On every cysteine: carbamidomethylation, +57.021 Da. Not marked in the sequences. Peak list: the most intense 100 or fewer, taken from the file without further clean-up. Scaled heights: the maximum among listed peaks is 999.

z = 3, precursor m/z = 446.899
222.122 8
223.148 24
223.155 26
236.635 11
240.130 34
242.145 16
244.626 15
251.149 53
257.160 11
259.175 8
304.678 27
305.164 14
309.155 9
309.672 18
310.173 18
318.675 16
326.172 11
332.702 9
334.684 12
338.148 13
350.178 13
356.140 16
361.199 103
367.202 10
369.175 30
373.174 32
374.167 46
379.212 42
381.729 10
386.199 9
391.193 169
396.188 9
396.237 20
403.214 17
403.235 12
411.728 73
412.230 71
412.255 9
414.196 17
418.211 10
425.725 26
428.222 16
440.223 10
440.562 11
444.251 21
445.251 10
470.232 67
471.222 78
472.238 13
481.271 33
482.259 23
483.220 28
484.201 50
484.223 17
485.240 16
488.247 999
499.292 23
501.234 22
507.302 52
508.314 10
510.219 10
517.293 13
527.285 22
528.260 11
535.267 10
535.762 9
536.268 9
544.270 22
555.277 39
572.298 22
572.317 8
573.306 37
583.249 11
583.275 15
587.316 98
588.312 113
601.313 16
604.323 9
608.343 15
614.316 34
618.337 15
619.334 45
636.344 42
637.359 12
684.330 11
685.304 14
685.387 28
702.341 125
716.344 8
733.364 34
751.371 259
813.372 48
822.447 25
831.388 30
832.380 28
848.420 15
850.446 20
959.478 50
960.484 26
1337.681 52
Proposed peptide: HIQKEDVPSER as its M+1 isotope
Assignment confidence: 90%
Interpreted peaks: 391.19 [y3]; 488.25 [y4]; 244.63 [y4²⁺]; 587.32 [y5]; 702.34 [y6]; 831.39 [y7]; 959.48 [y8]; 544.27 [y9²⁺]; 251.15 [b2]; 379.21 [b3]; 507.30 [b4]; 636.34 [b5]; 318.68 [b5²⁺]; 751.37 [b6]; 850.45 [b7]; 425.73 [b7²⁺]; 374.17 [y3-NH3]; 470.23 [y4-H2O]; 471.22 [y4-NH3]; 684.33 [y6-H2O]; 685.30 [y6-NH3]; 813.37 [y7-H2O]; 535.27 [y9-H2O²⁺]; 535.76 [y9-NH3²⁺]; 361.20 [b3-H2O]; 618.34 [b5-H2O]; 309.67 [b5-H2O²⁺]; 733.36 [b6-H2O]; 223.16 [a2]; 822.45 [a7]; 440.56 [precursor-H2O³⁺]; 1337.68 [precursor]; 257.16 [int QK]; 373.17 [int KED]; 472.24 [int KEDV]; 310.17 [b5-H2O²⁺ iso1]; 536.27 [y9-NH3²⁺ iso1]; 619.33 [b5-H2O iso1]; 960.48 [y8 iso1]

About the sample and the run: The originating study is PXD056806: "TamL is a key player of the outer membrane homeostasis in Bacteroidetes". The sample comes from Flavobacterium johnsoniae. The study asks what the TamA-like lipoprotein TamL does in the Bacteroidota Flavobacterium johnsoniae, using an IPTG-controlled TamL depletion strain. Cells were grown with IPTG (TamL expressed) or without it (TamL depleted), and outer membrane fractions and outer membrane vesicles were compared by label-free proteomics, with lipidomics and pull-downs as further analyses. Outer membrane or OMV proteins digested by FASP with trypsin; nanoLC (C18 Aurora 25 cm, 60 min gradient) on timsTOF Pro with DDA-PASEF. Proteins were proteolysed with trypsin. Instrument = timsTOF Pro.